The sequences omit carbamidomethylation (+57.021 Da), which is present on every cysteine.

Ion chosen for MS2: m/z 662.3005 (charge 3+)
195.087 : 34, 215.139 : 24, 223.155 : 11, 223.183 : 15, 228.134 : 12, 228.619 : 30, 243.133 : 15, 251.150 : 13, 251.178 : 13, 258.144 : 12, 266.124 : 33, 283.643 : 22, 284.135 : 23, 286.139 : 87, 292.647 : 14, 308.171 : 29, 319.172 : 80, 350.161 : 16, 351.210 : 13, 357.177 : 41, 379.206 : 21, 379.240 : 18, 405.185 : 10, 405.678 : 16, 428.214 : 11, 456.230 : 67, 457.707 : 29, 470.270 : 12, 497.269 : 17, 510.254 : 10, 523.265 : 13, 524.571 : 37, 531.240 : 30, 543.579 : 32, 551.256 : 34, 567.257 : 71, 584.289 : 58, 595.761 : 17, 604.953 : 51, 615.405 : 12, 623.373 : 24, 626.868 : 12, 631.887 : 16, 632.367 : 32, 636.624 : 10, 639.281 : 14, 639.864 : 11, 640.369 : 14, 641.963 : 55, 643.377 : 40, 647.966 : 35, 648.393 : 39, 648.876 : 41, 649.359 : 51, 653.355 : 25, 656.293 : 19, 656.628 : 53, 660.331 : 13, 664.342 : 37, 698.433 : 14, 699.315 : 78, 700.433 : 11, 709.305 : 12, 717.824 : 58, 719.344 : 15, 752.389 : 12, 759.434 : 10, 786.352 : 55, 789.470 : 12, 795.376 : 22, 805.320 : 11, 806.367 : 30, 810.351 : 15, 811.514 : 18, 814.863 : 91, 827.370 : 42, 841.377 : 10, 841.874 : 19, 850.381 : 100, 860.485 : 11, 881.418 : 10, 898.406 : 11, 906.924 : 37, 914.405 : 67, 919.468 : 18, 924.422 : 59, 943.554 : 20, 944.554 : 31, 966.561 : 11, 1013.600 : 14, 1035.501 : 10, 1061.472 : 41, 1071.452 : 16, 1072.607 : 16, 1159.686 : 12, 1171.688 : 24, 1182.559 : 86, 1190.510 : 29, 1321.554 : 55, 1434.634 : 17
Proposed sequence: [Carbamyl]-EIAGHIMEFSQDQHGSR
Est. probability: 0.99
Precursor mass error: -3.0 ppm | Explained intensity: 63% | Source protein: Pumilio homolog 1 (PUM1, Q14671) | Organism: Homo sapiens
Ion assignments: y3 (319.172); y4 (456.230); y4(2+) (228.619); y5 (584.289); y5(2+) (292.647); y6 (699.315); y6(2+) (350.161); y7 (827.370); y8 (914.405); y8(2+) (457.707); y9 (1061.472); y9(2+) (531.240); y10 (1190.510); y10(2+) (595.761); y11 (1321.554); y12 (1434.634); y12(2+) (717.824); y13(2+) (786.352); y14(2+) (814.863); y14(3+) (543.579); y15(2+) (850.381); y16(2+) (906.924); y16(3+) (604.953); b2 (286.139); b3 (357.177); b5 (551.256); b6 (664.342); b7 (795.376); b8 (924.422); y5-17 (567.257); y5-18(2+) (283.643); y5-17(2+) (284.135); y7-17 (810.351); y7-18(2+) (405.185); y7-17(2+) (405.678); y12-17(2+) (709.305); y15-18(2+) (841.377); y15-17(2+) (841.874); y16-17(2+) (898.406); a2 (258.144); precursor-18(3+) (656.293); precursor-17(3+) (656.628); int. GH (195.087); int. HI-28 (223.155); int. HI (251.150); int. QH (266.124); int. GHI (308.171); int. IAGH (379.206)

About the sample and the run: Derived from Homo sapiens. Experimental condition: strain: BT-474; material: cultured breast cancer cells; extract: full proteome, hydrophilic strong anion exchange fractionation; fraction: 14. Proteins were subjected to digestion with trypsin. Fragmentation by HCD.